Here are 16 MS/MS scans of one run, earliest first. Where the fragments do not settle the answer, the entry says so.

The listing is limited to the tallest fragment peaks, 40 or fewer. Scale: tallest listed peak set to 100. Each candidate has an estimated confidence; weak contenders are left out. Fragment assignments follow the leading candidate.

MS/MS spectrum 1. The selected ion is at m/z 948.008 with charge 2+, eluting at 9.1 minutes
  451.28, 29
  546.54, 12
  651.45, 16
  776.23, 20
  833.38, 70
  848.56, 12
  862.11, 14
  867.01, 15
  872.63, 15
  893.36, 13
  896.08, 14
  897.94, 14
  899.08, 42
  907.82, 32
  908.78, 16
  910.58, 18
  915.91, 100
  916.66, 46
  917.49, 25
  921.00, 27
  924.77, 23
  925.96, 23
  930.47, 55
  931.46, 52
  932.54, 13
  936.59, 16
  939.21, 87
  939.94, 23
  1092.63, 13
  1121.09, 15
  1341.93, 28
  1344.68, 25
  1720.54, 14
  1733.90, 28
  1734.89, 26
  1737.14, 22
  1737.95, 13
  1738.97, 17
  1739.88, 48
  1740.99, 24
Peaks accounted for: y1 451.28; b3 651.45; y6 872.63; b6 936.59; p-H2O^2+ 939.21
Ranked matches:
1. [TMTpro]-AQFPSTSGGSGYK[TMTpro]: 90%
Modified residues: a TMTpro tag on the N-terminus and a TMTpro tag on K13 | Chemical formula: C72[13C]14H133N17[15N]4O26 | Backbone bonds with an ion: 4 of 12 | Source protein: Zinc finger CCHC domain-containing protein 12 (ZCCHC12, Q6PEW1) | Protein's organism: Homo sapiens

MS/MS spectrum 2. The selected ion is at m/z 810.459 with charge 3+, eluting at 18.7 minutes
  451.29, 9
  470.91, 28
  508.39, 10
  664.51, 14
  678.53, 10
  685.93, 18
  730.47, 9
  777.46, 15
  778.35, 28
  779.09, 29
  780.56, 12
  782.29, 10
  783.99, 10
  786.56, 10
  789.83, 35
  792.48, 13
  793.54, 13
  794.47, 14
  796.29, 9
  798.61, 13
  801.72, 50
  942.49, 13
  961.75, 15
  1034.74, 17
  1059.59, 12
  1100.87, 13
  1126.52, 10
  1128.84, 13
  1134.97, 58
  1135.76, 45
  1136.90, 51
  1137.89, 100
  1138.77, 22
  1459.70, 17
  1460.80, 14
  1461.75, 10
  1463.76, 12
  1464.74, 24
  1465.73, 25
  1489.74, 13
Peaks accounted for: y1 451.29; y3^2+ 470.91; y2 508.39; y7^2+ 685.93; b5 730.47; y12^2+ 942.49; b13^2+ 961.75; y14^2+ 1034.74; b8 1059.59; b12 1489.74
Ranked matches:
1. [TMTpro]-GPSLASLEGEEDK[TMTpro]GK[TMTpro]: 90%
Modified residues: a TMTpro tag on the N-terminus, a TMTpro tag on K13 and a TMTpro tag on K15 | Chemical formula: C87[13C]21H180N20[15N]6O35 | Backbone bonds with an ion: 7 of 14 | Source protein: A-kinase anchor protein 1, mitochondrial (AKAP1, Q92667) | Protein's organism: Homo sapiens

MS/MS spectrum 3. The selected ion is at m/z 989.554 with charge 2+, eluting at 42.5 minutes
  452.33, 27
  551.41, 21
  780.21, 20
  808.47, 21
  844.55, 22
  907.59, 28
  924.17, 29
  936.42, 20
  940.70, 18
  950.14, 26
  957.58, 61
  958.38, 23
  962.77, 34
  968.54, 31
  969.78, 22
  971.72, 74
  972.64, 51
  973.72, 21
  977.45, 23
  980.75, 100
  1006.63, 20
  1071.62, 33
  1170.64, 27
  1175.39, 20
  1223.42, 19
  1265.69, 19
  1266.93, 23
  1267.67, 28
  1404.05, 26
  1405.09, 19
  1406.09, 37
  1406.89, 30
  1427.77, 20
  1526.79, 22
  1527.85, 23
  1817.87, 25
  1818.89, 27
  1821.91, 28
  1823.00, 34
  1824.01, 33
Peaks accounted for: b1 452.33; b2 551.41; b4 808.47; y8 844.55; b5 907.59; p-H2O^2+ 980.75; b6 1006.63; y10 1071.62; y11 1170.64; y13 1427.77; y14 1526.79; y14 iso1 1527.85
Ranked matches:
1. [TMTpro]-FVQEVVQSQQVAVGR: 90%
Modified residues: a TMTpro tag on the N-terminus | Chemical formula: C81[13C]7H145N23[15N]2O26 | Backbone bonds with an ion: 6 of 14 | Source protein: Rho guanine nucleotide exchange factor 1 (ARHGEF1, Q92888) | Protein's organism: Homo sapiens

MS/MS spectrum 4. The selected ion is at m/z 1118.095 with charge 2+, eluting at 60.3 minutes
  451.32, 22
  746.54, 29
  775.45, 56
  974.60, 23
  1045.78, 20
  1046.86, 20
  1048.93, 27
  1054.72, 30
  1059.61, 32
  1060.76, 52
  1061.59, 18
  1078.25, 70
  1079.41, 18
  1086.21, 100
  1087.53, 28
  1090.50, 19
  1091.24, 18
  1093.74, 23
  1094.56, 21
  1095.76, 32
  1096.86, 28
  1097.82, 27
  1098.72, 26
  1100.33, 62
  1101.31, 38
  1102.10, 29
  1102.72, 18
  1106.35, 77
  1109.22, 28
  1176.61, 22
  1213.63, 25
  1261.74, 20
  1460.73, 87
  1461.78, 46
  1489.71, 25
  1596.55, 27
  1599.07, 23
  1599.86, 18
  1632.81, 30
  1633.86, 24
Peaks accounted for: y6 746.54; b5 775.45; b7 974.60; y9 1059.61; p-H2O^2+ 1109.22; b9 1176.61; y11 1261.74; y13 1460.73; y13 iso1 1461.78; b12 1489.71; y15 1632.81; y15 iso1 1633.86
Ranked matches:
1. [TMTpro]-ANIGDAQAMGQQPITFLR: 90%
Modified residues: a TMTpro tag on the N-terminus | Chemical formula: C91[13C]7H160N26[15N]2O29S | Backbone bonds with an ion: 5 of 17 | Source protein: Alanine aminotransferase 2 (GPT2, Q8TD30) | Protein's organism: Homo sapiens

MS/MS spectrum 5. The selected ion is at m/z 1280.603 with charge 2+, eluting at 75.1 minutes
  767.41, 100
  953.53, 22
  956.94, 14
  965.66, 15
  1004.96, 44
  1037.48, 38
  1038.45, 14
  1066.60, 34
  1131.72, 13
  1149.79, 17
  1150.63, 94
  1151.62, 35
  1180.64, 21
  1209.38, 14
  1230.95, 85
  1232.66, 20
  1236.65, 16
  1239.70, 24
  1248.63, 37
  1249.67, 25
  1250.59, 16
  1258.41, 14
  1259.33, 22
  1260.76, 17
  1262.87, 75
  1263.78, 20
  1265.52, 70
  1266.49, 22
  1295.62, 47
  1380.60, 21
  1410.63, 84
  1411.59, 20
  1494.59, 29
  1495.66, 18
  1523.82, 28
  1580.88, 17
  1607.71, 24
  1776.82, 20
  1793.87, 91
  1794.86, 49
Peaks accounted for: b4 767.41; b5 953.53; y10 1037.48; y10 iso1 1038.45; b6 1066.60; y11 1150.63; y11 iso1 1151.62; b7 1180.64; y12 1265.52; y12 iso1 1266.49; b8 1295.62; y13 1380.60; b9 1410.63; b9 iso1 1411.59; y14 1494.59; y14 iso1 1495.66; b10 1523.82; b11 1580.88; y15 1607.71; y16-NH3 1776.82; y16 1793.87; y16 iso1 1794.86
Ranked matches:
1. [TMTpro]-AFEDWLNDDLGSYQGAQGNR: 90%
Modified residues: a TMTpro tag on the N-terminus | Chemical formula: C105[13C]7H163N29[15N]2O38 | Backbone bonds with an ion: 8 of 19 | Source protein: ADP-ribosylation factor GTPase-activating protein 1 (ARFGAP1, Q8N6T3) | Protein's organism: Homo sapiens

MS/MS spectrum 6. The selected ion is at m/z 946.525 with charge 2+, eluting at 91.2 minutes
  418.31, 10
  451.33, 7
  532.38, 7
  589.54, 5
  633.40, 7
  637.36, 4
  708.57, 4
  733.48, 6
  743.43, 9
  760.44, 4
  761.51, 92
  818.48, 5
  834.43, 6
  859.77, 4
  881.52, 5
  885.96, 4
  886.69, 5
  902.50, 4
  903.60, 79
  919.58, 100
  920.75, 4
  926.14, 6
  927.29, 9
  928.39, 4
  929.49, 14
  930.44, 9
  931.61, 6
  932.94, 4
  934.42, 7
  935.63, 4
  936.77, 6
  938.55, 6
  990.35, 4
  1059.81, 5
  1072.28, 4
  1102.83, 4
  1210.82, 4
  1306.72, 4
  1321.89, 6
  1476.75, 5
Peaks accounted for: y1 451.33; a5 761.51; y5-NH3 902.50; y5 919.58; y5 iso1 920.75
Ranked matches:
1. [TMTpro]-NEGSPSPRQSPK[TMTpro]: 60%

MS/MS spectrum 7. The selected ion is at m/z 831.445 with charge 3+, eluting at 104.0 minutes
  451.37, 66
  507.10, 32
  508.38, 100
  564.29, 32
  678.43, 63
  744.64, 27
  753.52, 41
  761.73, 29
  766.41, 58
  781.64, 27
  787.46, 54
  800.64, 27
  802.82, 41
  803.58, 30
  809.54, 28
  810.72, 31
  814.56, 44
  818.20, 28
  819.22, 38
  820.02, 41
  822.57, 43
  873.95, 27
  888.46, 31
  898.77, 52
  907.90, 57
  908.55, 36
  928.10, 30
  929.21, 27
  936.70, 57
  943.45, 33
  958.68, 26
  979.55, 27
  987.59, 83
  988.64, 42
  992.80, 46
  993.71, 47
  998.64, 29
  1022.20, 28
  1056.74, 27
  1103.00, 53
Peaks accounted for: y1 451.37; y2 508.38; y4 678.43; y13-H2O^2+ 744.64; y13^2+ 753.52; y14-H2O^2+ 818.20; b15^2+ 907.90; b16^2+ 936.70; y7 979.55; b6 987.59; b6 iso1 988.64
Ranked matches:
1. [TMTpro]-FSPGFFPGTGDVSDVGLGK[TMTpro]: 90%
Modified residues: a TMTpro tag on the N-terminus and a TMTpro tag on K19 | Chemical formula: C103[13C]14H176N22[15N]4O33 | Backbone bonds with an ion: 6 of 18 | Source protein: Histone deacetylase 8 (HDAC8, Q9BY41) | Protein's organism: Homo sapiens

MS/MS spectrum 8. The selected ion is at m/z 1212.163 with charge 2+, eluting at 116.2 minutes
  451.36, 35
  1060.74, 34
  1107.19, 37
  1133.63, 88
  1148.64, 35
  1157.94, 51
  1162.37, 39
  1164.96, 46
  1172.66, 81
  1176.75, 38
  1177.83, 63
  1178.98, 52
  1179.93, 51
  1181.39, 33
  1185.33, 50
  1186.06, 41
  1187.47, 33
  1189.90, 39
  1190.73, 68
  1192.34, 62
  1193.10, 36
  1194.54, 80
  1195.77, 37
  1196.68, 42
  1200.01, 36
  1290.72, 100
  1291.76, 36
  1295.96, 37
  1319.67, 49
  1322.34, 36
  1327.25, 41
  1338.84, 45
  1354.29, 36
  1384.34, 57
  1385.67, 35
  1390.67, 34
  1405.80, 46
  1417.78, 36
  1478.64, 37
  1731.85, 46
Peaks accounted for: y1 451.36; b7 1133.63; b8 1190.73; y9 1290.72; y9 iso1 1291.76; b9 1319.67; y10 1405.80; b13 1731.85
Ranked matches:
1. [TMTpro]-EDLQEVDGEIEAVLQK[TMTpro]: 90%
Modified residues: a TMTpro tag on the N-terminus and a TMTpro tag on K16 | Chemical formula: C93[13C]14H177N21[15N]4O37 | Backbone bonds with an ion: 6 of 15 | Source protein: Nuclear valosin-containing protein-like (NVL, O15381) | Protein's organism: Homo sapiens

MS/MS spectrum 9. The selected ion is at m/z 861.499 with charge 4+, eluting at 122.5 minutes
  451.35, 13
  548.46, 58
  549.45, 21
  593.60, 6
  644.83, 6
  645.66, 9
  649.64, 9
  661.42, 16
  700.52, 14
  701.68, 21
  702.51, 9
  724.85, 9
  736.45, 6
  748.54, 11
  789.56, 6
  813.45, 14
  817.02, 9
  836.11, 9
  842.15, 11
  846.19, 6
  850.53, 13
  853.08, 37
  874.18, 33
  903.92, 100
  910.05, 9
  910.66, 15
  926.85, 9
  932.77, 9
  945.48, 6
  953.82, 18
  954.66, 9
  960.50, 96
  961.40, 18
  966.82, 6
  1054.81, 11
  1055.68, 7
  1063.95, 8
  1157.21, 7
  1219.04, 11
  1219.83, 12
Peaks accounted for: y1 451.35; y2 548.46; y2 iso1 549.45; y3 649.64; b11^2+ 701.68; y4 736.45; y5-H2O 789.56; b15^2+ 910.66; b6 960.50; b6 iso1 961.40; b21^2+ 1219.04
Ranked matches:
1. [TMTpro]-ILLSQTTGVAIPLHASSLDDVSLASTPK[TMTpro]: 90%
Modified residues: a TMTpro tag on the N-terminus and a TMTpro tag on K28 | Chemical formula: C141[13C]14H262N34[15N]4O48 | Backbone bonds with an ion: 8 of 27 | Source protein: Nucleoprotein TPR (TPR, P12270) | Protein's organism: Homo sapiens

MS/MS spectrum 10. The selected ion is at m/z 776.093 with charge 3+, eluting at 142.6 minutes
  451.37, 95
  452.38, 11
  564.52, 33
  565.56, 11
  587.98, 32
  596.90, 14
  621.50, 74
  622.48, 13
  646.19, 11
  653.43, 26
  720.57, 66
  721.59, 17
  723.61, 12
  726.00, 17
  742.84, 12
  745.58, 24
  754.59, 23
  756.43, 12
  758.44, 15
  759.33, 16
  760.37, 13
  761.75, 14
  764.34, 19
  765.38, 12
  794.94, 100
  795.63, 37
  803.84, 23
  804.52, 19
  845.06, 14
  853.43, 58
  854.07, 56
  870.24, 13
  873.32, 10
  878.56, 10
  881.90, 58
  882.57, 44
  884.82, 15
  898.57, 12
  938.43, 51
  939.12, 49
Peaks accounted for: y1 451.37; y1 iso1 452.38; y2 564.52; y2 iso1 565.56; b8-H2O^2+ 587.98; b8^2+ 596.90; y3 621.50; y3 iso1 622.48; b9^2+ 653.43; y4 720.57; y4 iso1 721.59; b11-H2O^2+ 745.58; b11^2+ 754.59; b4 764.34; b12-H2O^2+ 794.94; b13^2+ 853.43; b14^2+ 881.90; b15^2+ 938.43
Ranked matches:
1. [TMTpro]-DDDNLDSLLDSVVGLK[TMTpro]: 90%
Modified residues: a TMTpro tag on the N-terminus and a TMTpro tag on K16 | Chemical formula: C88[13C]14H170N20[15N]4O36 | Backbone bonds with an ion: 8 of 15 | Source protein: Protein virilizer homolog (VIRMA, Q69YN4) | Protein's organism: Homo sapiens

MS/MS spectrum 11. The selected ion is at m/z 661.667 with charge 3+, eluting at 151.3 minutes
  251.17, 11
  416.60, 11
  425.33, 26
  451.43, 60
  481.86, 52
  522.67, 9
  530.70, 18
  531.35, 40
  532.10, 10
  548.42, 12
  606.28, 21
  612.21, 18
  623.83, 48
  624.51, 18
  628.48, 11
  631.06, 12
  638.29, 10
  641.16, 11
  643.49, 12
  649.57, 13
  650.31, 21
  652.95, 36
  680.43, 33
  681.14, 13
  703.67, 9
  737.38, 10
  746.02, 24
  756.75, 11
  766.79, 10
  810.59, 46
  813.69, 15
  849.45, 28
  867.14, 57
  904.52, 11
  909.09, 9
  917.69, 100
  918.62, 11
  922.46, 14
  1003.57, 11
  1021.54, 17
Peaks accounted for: y2 251.17; b6^2+ 481.86; b7^2+ 531.35; y5-H2O 606.28; b9^2+ 623.83; b10^2+ 680.43; y6 737.38; b11^2+ 746.02; b12^2+ 810.59; b5 849.45; b13^2+ 867.14; b14^2+ 917.69; y8 922.46; y9-H2O 1003.57; y9 1021.54
Ranked matches:
1. [TMTpro]-NNSNDIVNAIMELTM: 90%
Modified residues: a TMTpro tag on the N-terminus | Chemical formula: C76[13C]7H140N20[15N]2O29S2 | Backbone bonds with an ion: 9 of 14 | Source protein: Nascent polypeptide-associated complex subunit alpha (NACA, Q13765) | Protein's organism: Homo sapiens

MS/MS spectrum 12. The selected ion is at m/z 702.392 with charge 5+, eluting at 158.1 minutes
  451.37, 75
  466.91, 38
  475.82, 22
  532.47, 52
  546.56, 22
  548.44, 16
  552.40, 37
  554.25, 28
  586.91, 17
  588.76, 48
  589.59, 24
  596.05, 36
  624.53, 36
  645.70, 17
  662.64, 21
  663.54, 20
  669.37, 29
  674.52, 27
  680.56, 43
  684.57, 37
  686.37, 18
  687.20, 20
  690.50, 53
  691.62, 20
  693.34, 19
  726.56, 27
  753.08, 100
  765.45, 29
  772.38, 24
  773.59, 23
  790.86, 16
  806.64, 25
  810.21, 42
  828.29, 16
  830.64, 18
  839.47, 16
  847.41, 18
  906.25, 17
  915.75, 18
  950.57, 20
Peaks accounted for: y1 451.37; y8^2+ 546.56; y2 552.40; y9^2+ 596.05; y3 680.56; y11^2+ 726.56; y13^2+ 839.47; b7 950.57
Ranked matches:
1. [TMTpro]-LLGFGSALLDNVDPNPENFVGAGIIQTK[TMTpro]: 90%
Modified residues: a TMTpro tag on the N-terminus and a TMTpro tag on K28 | Chemical formula: C147[13C]14H257N35[15N]4O47 | Backbone bonds with an ion: 8 of 27 | Source protein: AP-2 complex subunit alpha-1 (AP2A1, O95782) | Protein's organism: Homo sapiens

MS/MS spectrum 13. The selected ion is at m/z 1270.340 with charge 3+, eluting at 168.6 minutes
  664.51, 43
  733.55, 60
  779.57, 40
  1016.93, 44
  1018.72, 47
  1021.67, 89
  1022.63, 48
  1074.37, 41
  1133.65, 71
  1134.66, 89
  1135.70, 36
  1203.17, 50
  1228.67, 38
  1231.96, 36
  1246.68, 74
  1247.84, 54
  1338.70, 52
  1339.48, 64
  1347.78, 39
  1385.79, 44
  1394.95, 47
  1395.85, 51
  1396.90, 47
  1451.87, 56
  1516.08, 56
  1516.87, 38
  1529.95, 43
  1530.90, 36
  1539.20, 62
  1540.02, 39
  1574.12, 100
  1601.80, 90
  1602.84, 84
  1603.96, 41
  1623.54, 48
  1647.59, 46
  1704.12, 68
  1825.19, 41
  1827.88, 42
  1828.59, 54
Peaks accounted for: y3 664.51; b4 733.55; y4 779.57; y15^2+ 1016.93; b7 1018.72; y6 1021.67; y6 iso1 1022.63; y16^2+ 1074.37; b8 1133.65; y7 1134.66; y7 iso1 1135.70; b9-H2O 1228.67; y19^2+ 1231.96; b9 1246.68; b9 iso1 1247.84; b10 1347.78; y9 1385.79; b23^2+ 1394.95; b25^2+ 1516.08; y25^2+ 1539.20; y11 1601.80; y11 iso1 1602.84
Ranked matches:
1. [TMTpro]-VLTDAVDDITSIDDFLAVSENHILEDVNK[TMTpro]: 90%
Modified residues: a TMTpro tag on the N-terminus and a TMTpro tag on K29 | Chemical formula: C155[13C]14H272N36[15N]4O58 | Backbone bonds with an ion: 13 of 28 | Source protein: Catenin alpha-1 (CTNNA1, P35221) | Protein's organism: Homo sapiens

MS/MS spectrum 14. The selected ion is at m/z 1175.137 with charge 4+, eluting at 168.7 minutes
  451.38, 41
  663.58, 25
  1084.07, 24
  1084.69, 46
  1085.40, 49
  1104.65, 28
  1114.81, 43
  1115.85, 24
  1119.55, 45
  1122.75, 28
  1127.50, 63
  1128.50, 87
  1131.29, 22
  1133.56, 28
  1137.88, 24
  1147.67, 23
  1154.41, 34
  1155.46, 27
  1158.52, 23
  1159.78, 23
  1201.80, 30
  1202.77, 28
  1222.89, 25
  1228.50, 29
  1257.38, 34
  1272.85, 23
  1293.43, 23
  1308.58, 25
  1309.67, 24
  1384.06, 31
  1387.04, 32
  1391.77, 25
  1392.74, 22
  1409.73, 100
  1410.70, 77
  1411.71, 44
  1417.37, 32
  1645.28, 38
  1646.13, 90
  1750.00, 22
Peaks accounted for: y1 451.38; y3 663.58; y17^2+ 1084.07; y7 1114.81; y7 iso1 1115.85; b19^2+ 1122.75; y8 1201.80; y8 iso1 1202.77; b21^2+ 1222.89; b22-H2O^2+ 1257.38; y9 1272.85; y21^2+ 1293.43; b10 1308.58; b10 iso1 1309.67; b11-H2O 1391.77; b11 1409.73; b11 iso1 1410.70; y28^2+ 1645.28
Ranked matches:
1. [TMTpro]-SLLSTGDENSTPGDTFGEMVTSPLTQLTLQASPLQILVK[TMTpro]: 90%
Modified residues: a TMTpro tag on the N-terminus and a TMTpro tag on K39 | Chemical formula: C194[13C]14H344N46[15N]4O69S | Backbone bonds with an ion: 11 of 38 | Source protein: Myocardin-related transcription factor A (MRTFA, Q969V6) | Protein's organism: Homo sapiens

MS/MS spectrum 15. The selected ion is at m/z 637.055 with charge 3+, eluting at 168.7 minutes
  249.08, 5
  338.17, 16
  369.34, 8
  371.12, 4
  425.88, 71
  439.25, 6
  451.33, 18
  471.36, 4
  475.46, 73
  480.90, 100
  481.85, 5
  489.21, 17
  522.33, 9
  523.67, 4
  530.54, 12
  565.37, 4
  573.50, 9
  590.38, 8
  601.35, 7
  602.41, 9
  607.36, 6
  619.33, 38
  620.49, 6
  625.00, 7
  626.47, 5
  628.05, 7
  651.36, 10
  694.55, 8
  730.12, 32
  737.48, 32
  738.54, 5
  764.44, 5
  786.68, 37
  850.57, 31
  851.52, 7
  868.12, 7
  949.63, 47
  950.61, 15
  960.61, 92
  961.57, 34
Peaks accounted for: y2 338.17; b5^2+ 425.88; y3 451.33; b6^2+ 475.46; y8^2+ 480.90; y4 522.33; y9^2+ 530.54; b8^2+ 573.50; b3 590.38; y5 651.36; b10^2+ 694.55; b11^2+ 730.12; b4 737.48; b4 iso1 738.54; y6 764.44; b12^2+ 786.68; b5 850.57; b5 iso1 851.52; b13^2+ 868.12; b6 949.63; b6 iso1 950.61; y8 960.61; y8 iso1 961.57
Ranked matches:
1. [TMTpro]-TLAFLVPVLEALYR: 99%
Modified residues: a TMTpro tag on the N-terminus | Chemical formula: C86[13C]7H150N18[15N]2O22 | Backbone bonds with an ion: 10 of 13 | Source protein: Probable ATP-dependent RNA helicase DDX10 (DDX10, Q13206) | Protein's organism: Homo sapiens

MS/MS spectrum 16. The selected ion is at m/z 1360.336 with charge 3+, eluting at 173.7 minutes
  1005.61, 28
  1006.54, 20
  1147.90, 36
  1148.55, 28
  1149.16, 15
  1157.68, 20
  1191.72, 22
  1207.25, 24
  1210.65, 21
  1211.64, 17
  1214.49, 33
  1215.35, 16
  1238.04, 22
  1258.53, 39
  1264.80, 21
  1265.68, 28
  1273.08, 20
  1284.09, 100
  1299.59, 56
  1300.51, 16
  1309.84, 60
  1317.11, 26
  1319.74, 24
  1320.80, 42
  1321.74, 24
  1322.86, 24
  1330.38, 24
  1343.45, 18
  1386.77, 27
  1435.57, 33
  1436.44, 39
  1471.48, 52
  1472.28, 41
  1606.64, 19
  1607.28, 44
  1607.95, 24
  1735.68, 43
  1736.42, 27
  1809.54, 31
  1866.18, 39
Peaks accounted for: b6 1005.61; b6 iso1 1006.54; b18-H2O^2+ 1147.90; b8 1191.72; y10 1210.65; y10 iso1 1211.64; b19^2+ 1214.49; b20^2+ 1264.80; y11 1309.84; b9 1319.74; b23^2+ 1435.57; b26^2+ 1606.64
Ranked matches:
1. [TMTpro]-AQQEMLGEQGFQSLMETVDTEIVTQLQEFLQGF: 60%

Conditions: Derived from Homo sapiens. Digestion was done with trypsin. The instrument was Orbitrap Fusion Lumos, and the fragmentation method was CID. The fragment scans are low resolution (about ±0.5 m/z).